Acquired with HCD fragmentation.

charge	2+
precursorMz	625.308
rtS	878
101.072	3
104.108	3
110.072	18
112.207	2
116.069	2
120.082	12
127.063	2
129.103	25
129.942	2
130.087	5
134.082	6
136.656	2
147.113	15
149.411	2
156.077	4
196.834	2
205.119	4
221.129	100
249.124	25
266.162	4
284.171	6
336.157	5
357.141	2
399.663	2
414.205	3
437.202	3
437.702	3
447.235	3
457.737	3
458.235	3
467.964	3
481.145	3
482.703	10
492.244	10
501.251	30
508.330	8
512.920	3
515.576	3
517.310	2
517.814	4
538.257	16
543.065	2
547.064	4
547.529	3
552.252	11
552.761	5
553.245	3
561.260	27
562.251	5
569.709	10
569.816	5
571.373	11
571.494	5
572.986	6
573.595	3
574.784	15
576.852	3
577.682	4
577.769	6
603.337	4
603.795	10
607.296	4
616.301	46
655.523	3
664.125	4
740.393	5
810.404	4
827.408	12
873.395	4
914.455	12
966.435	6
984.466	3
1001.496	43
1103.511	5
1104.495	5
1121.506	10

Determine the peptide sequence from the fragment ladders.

The precursor at m/z 625.308 with charge 2+ has a neutral mass of 1248.601 Da.

Here is the y series, read from the C-terminus and starting from water plus a proton (19.018):
y1 147.113: +128.095 = K
y2 284.171: +137.058 = H
y3 447.235: +163.064 = Y
y4 603.337: +156.102 = R
y5 740.393: +137.056 = H
y7 914.455: +174.062 = perhaps S + S
y8 1001.496: +87.041 = S
From the final y ion to the whole peptide (MH+): 248.11 = possibly F + T (order not shown)

b fragments, read from the N-terminus, starting with one proton (1.007):
b2 249.124: +248.117 = possibly F + T (order not shown)
b3 336.157: +87.033 = S
b? 966.435: +630.278 = residues left unassigned
b? 1103.511: +137.076 = H
The last b ion falls 128.09 short of MH+ minus water, which corresponds to K

Sequence with mass gaps: <248.117>S<174.062>HRYHK.

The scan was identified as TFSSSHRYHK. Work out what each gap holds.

248.117 = TF (calculated 248.116)
174.062 = SS (calculated 174.064)
Its calculated mass is 1248.600 Da, and the precursor gives 1248.601.

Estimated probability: 99%
Fragment ions: 147.113 (y1); 284.171 (y2); 447.235 (y3); 603.337 (y4); 740.393 (y5); 914.455 (y7); 457.737 (y7²⁺); 1001.496 (y8); 501.251 (y8²⁺); 574.784 (y9²⁺); 249.124 (b2); 336.157 (b3); 966.435 (b8); 1103.511 (b9); 552.252 (b9²⁺); 129.103 (y1-H2O); 130.087 (y1-NH3); 266.162 (y2-H2O); 810.404 (y6-NH3); 984.466 (y8-NH3); 492.244 (y8-H2O²⁺); 221.129 (a2); 616.301 (precursor-H2O²⁺); 110.072 (Imm-H); 120.082 (Imm-F); 458.235 (y7²⁺ M+1)